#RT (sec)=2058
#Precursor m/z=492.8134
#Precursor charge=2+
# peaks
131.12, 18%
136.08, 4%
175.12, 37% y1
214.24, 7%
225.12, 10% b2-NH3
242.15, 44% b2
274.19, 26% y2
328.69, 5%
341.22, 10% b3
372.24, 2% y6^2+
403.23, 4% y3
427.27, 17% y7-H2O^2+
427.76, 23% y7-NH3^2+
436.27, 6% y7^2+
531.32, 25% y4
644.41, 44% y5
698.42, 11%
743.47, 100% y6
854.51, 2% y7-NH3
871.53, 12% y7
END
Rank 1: IQVIKEVR
Estimated probability: 99%
PTMs: none | Monoisotopic mass: 983.6128 Da | Backbone bonds with an ion: 7 of 7 | Residues whose order the peaks leave open: none

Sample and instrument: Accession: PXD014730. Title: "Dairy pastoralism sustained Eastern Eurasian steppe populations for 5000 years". Ancient dental calculus from individuals at archaeological sites in the Eastern Eurasian steppe was analysed by shotgun proteomics to detect dietary milk proteins. The aim was to date the onset of ruminant and horse dairying across about 5000 years. Experimental condition: organism: Homo sapiens (ancient); material: dental calculus; extract: demineralized, SP3 protein extraction. The protease here was trypsin. Analysis was carried out on Q Exactive.